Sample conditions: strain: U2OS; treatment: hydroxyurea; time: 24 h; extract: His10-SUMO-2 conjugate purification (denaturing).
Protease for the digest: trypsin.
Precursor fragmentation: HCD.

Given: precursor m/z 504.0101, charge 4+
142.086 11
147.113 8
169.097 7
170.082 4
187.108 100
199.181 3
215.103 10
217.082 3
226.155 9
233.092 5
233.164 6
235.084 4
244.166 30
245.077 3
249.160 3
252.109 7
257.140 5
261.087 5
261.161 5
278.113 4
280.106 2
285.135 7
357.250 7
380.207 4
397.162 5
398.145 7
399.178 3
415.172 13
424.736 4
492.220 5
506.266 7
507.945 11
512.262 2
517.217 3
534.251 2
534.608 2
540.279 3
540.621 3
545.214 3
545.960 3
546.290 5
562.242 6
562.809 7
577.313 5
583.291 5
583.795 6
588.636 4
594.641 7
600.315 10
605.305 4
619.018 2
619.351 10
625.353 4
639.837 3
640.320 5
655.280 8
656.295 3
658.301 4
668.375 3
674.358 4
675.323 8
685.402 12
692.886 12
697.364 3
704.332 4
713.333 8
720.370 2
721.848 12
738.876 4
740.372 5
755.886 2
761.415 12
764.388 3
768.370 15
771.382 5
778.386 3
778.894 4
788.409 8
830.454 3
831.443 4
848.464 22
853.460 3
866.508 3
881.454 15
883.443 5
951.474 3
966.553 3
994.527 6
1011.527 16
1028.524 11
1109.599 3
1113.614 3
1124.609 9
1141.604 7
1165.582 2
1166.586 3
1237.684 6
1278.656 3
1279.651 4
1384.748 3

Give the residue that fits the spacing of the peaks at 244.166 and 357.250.
The gap equals 113.084 and corresponds to leucine or isoleucine (L/I), which has a residue mass of 113.084.

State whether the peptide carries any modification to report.
No, nothing to report.

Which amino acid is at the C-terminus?
K, that is, lysine.

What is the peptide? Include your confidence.
DVYNHFLLYYGRDIPK (very strong, 99%)

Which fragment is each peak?
y1 at 147.113, y2 at 244.166, y3 at 357.250, y6 at 685.402, y7 at 848.464, y7(2+) at 424.736, y8 at 1011.527, y8(2+) at 506.266, y9 at 1124.609, y9(2+) at 562.809, y10 at 1237.684, y10(2+) at 619.351, y11(2+) at 692.886, y12(2+) at 761.415, y12(3+) at 507.945, y13(3+) at 545.960, y14(3+) at 600.315, b2 at 215.103, b9(2+) at 583.291, b12(2+) at 771.382, y2-H2O at 226.155, y6-NH3 at 668.375, y7-H2O at 830.454, y7-NH3 at 831.443, a2 at 187.108, int. FL-CO at 233.164, int. NH at 252.109, int. HF-CO at 257.140, int. FL at 261.161, int. YN at 278.113, int. HF at 285.135, int. NHF at 399.178, int. YNH at 415.172, int. YGRD at 492.220, int. NHFL at 512.262, int. YNHF at 562.242, y13(3+) 13C at 546.290, b9(2+) 13C at 583.795